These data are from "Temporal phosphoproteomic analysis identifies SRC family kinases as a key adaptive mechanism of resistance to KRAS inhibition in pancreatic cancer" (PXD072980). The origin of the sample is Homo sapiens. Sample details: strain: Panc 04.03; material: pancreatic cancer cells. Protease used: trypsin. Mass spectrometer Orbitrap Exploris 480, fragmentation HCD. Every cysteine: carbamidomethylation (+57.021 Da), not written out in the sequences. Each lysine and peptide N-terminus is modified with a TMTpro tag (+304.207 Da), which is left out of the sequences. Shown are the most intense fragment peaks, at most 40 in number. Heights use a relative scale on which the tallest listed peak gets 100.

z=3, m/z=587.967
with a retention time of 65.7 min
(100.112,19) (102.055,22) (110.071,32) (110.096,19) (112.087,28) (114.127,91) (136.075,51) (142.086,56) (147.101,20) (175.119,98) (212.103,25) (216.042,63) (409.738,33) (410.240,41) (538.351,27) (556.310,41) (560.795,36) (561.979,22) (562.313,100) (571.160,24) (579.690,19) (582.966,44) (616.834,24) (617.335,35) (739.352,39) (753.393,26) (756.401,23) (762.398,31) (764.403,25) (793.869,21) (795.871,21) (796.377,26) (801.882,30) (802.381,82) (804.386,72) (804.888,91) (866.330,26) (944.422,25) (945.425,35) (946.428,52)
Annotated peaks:
175.119,y1 +R
944.422,y7
409.738,b4(2+)
102.055,imm(E)
112.087,imm(R-NH3)
136.075,imm(Y)
216.042,imm(Y(ph))
Top hit: ERLDGENIY[+79.9663]IR
ID confidence: 0.60
Also possible: none close
Observed mass: 1760.879 Da